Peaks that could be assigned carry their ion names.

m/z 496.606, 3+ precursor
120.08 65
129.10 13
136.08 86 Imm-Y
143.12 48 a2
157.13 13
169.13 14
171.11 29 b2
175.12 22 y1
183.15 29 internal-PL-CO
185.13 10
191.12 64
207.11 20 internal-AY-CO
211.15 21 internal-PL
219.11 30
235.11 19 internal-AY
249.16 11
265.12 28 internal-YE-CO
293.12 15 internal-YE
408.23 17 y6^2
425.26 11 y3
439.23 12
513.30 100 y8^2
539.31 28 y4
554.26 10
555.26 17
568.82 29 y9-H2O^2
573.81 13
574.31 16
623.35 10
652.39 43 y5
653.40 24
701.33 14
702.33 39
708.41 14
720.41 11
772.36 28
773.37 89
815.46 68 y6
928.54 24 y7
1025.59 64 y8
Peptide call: VAYEPLYLNHLR, firm, 99%
Molecular formula: C70H106N18O18 | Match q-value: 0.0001 | Observed mass: 1486.796 Da | Order not shown by the fragments: V1-A2, Y3-E4, H10-L11
Further peaks fit a co-eluting peptide: AFAFDYTR/2 at m/z 495.74, with b2 (219.11), y3 (439.23), y4 (554.26), y5 (701.33), y6 (772.36)

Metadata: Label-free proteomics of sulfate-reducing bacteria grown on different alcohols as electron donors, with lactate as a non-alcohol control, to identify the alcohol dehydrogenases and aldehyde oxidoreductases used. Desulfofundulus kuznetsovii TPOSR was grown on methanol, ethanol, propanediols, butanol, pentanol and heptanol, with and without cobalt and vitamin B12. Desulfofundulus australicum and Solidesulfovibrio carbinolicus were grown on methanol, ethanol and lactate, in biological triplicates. Conditions of this sample: material: cells; genotype: wild type; treatment: electron donor: methanol; dose: 20 mM; medium: sulfate basal medium with cobalt and vitamin B12; time: mid-exponential phase. Cleaved with trypsin. The instrument in this experiment was Orbitrap Exploris 480; ions were fragmented by HCD.